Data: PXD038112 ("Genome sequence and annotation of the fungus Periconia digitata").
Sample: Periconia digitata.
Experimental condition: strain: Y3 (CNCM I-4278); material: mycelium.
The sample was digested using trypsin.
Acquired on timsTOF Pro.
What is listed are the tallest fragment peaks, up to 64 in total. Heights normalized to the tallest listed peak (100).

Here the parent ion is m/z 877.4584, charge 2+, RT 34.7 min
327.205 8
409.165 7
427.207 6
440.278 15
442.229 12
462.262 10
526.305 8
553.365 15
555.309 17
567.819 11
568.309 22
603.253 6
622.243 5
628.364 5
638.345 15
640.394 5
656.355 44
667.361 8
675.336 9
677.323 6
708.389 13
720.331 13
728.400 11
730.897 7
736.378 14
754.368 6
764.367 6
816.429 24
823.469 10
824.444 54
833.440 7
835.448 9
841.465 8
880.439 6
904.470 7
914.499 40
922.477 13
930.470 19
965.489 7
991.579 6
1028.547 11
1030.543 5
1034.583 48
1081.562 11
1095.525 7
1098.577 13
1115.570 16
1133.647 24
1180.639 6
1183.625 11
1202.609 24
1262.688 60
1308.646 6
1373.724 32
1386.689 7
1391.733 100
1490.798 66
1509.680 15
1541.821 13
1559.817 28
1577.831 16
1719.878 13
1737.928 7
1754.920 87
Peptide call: IIAEQTPAPIVEEVSAS [0.99]
Molecular formula: C77H128N18O28; Precursor mass error: -7.0 ppm; Bonds covered: 9 of 16; Protein: MoaB/Mog domain-containing protein (PDIGIT_LOCUS2038, A0A9W4U6E9); Protein positions: 273-289; Taxon: Periconia digitata; Neutral mass: 1752.902 Da; Termini: one end was not made by the enzyme
Assigned peaks: {"y7": 720.331, "y9 +PI": 930.470, "b5": 555.309, "b6 +T": 656.355, "b8 +PA": 824.444, "b10 +PI": 1034.583, "b11 +V": 1133.647, "b12 +E": 1262.688, "b13 +E": 1391.733, "b14 +V": 1490.798, "b15 +S": 1577.831, "y6-H2O": 603.253, "b6-H2O": 638.345, "b7-NH3": 736.378, "b9-NH3": 904.470, "b13-H2O": 1373.724, "b15-H2O": 1559.817, "a6": 628.364, "internal IAEQ": 442.229, "internal PIVEEV": 667.361}